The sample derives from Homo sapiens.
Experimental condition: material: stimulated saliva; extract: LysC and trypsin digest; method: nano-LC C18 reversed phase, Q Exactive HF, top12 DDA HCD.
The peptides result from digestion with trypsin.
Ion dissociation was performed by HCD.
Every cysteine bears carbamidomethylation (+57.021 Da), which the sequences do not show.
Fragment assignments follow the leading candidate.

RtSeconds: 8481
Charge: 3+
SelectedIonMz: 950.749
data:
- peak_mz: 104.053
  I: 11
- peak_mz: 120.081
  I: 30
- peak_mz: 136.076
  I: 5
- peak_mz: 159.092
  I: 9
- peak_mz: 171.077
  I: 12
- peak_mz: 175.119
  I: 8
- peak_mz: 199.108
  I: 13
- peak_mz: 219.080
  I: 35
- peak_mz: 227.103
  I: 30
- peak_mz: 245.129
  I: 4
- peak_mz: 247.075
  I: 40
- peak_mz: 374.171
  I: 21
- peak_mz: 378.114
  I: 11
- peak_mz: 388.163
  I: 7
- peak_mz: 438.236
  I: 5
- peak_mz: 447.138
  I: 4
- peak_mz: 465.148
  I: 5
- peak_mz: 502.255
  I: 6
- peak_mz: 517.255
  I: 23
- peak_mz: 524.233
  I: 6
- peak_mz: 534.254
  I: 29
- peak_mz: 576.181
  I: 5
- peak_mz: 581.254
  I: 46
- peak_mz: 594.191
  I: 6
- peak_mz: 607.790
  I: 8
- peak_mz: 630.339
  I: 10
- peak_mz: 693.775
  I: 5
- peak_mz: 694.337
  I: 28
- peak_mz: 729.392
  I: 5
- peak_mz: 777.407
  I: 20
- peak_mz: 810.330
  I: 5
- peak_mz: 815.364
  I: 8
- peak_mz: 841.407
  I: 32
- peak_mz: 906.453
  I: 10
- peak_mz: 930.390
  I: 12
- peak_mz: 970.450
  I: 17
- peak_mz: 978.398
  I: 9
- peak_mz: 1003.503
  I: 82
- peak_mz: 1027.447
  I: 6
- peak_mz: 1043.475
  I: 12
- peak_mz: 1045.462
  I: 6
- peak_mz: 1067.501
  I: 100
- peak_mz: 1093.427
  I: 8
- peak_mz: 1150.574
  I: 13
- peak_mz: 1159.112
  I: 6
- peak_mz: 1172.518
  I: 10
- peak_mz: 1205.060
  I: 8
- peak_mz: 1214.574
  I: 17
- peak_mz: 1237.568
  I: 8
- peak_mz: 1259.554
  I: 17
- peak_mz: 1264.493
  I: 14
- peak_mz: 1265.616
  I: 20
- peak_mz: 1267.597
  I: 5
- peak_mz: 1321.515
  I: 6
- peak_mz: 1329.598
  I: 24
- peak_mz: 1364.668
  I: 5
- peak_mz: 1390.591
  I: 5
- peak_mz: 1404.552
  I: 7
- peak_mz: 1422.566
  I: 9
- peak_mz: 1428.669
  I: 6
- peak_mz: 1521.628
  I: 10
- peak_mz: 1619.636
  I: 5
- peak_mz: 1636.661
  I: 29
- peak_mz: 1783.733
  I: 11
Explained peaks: 104.053 (imm. M) | 120.081 (imm. F) | 175.119 (y(1)) | 199.108 (internal PE-CO) | 219.080 (a(2)) | 227.103 (internal PE) | 245.129 (internal FP) | 247.075 (b(2)) | 374.171 (internal FPE) | 378.114 (b(3)) | 447.138 (b(4)-H2O) | 465.148 (b(4)) | 502.255 (y(9)-CH4SO^2) | 517.255 (y(5)-CH4SO) | 524.233 (y(4)) | 534.254 (y(9)^2) | 576.181 (b(5)-H2O) | 581.254 (y(5)) | 594.191 (b(5)) | 607.790 (y(10)^2) | 630.339 (y(6)-CH4SO) | 694.337 (y(6)) | 777.407 (y(7)-CH4SO) | 841.407 (y(7)) | 906.453 (y(8)-CH4SO) | 970.450 (y(8)) | 978.398 (b(8)) | 1003.503 (y(9)-CH4SO) | 1067.501 (y(9)) | 1093.427 (b(9)) | 1150.574 (y(10)-CH4SO) | 1214.574 (y(10)) | 1264.493 (b(11)) | 1321.515 (b(12)) | 1329.598 (y(11)) | 1364.668 (y(12)-CH4SO) | 1404.552 (b(13)-H2O) | 1422.566 (b(13)) | 1428.669 (y(12)) | 1521.628 (b(14)) | 1619.636 (b(15)-NH3) | 1636.661 (b(15)) | 1783.733 (b(16))
Best match: DMMSEIDRDGNGTVDFPEFLGMM[Oxidation]AR (tentative); else DMMSEIDRDGNGTVDFPEFLGM[Oxidation]MAR (tentative)
The peaks do not settle the modification site.
From protein: Calmodulin-like protein 3 (CALML3, P27482)
Protein positions: 51-75
Taxon: Homo sapiens
Observed mass: 2849.225 Da